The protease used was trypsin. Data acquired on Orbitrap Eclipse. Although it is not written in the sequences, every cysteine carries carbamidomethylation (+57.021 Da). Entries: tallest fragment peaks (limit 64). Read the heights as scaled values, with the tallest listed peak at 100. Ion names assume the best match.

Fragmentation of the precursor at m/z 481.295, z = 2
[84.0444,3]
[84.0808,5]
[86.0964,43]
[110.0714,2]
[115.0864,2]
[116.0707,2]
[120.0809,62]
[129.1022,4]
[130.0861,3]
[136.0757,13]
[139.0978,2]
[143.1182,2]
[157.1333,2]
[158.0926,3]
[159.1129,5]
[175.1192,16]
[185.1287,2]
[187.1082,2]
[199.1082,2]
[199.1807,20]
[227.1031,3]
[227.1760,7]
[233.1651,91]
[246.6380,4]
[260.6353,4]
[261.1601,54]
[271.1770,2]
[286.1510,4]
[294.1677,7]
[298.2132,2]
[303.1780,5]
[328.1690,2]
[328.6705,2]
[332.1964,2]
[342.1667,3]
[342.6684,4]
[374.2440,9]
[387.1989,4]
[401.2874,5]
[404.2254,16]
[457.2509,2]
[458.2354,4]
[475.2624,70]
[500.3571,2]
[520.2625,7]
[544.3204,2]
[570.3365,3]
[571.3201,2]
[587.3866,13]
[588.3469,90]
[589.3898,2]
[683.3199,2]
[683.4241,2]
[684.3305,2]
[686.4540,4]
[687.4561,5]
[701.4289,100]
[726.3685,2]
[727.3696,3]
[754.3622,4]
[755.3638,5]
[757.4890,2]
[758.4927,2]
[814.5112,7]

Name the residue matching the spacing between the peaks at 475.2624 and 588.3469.
The step is 113.0845; leucine or isoleucine (L/I) has residue mass 113.0841 and matches it.

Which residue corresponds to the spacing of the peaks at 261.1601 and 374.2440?
Gap of 113.0839 observed, consistent with residue mass 113.0841 for leucine or isoleucine (L/I).

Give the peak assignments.
701.4289 y7, 233.1651 a2, 588.3469 y6, 475.2624 y5, 120.0809 imm F, 261.1601 b2, 86.0964 imm L/I, 199.1807 int(LI-CO), 175.1192 y1, 404.2254 y4, 374.2440 b3, 227.1760 int(LI), 814.5112 y8, 303.1780 y3, 387.1989 y4-NH3, 458.2354 y5-NH3, 286.1510 y3-NH3, 158.0926 y1-NH3, 570.3365 y6-H2O, 457.2509 y5-H2O, 298.2132 int(IIA), 571.3201 y6-NH3, 157.1333 int(IA-CO), 185.1287 int(IA), 683.4241 y7-H2O

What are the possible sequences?
FLIIATGAR 99%
Probably mixed in: RHPEYAVSVLLR/3 at m/z 480.61, with 294.1677 b2, 401.2874 y3, 500.3571 y4, 520.2625 b4, 587.3866 y5, 686.4540 y6, 754.3622 b6, 757.4890 y7